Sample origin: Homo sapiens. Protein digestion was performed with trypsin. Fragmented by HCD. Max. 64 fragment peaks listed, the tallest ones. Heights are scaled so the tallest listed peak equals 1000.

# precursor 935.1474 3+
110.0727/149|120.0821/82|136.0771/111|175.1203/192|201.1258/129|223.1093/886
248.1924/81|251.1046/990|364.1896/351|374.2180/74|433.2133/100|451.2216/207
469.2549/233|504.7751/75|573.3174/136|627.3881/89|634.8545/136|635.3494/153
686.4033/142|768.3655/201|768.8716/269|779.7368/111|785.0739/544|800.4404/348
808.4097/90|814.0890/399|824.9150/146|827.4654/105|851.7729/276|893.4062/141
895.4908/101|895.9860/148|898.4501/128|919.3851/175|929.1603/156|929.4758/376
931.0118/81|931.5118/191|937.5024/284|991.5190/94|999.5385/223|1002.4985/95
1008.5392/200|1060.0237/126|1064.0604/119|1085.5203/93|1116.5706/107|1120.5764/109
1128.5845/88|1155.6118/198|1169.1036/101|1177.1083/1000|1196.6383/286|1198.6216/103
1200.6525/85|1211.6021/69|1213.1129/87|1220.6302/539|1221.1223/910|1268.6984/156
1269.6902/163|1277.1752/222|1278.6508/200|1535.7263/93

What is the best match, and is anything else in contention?
SYLSPEEHAHRLDIFAHNLAQAQR - 0.99

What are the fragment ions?
y1 +R 175.1203; y3 +AQ 374.2180; y5 +AQ 573.3174; y6 +L 686.4033; y7 +N 800.4404; y8 +H 937.5024; y8^2+ 469.2549; y9 +A 1008.5392; y9^2+ 504.7751; y10 +F 1155.6118; y11 +I 1268.6984; y11^2+ 634.8545; y15^2+ 895.4908; y16^2+ +A 931.0118; y17^2+ +H 999.5385; y18^2+ +E 1064.0604; y19^2+ +E 1128.5845; y20^2+ +P 1177.1083; y21^2+ +S 1220.6302; y21^3+ 814.0890; y22^2+ +L 1277.1752; b2 +SY 251.1046; b3 +L 364.1896; b4 +S 451.2216; b13 1535.7263; b13^2+ 768.3655; b14^2+ +I 824.9150; b15^2+ +F 898.4501; b17^2+ +AH 1002.4985; y9-NH3 991.5190; b4-H2O 433.2133; a2 223.1093; p-NH3^3+ 929.4758; int. LS 201.1258; imm. H 110.0727; imm. F 120.0821; imm. Y 136.0771; b13^2+ 13C 768.8716; y15^2+ 13C 895.9860; y21^2+ 13C 1221.1223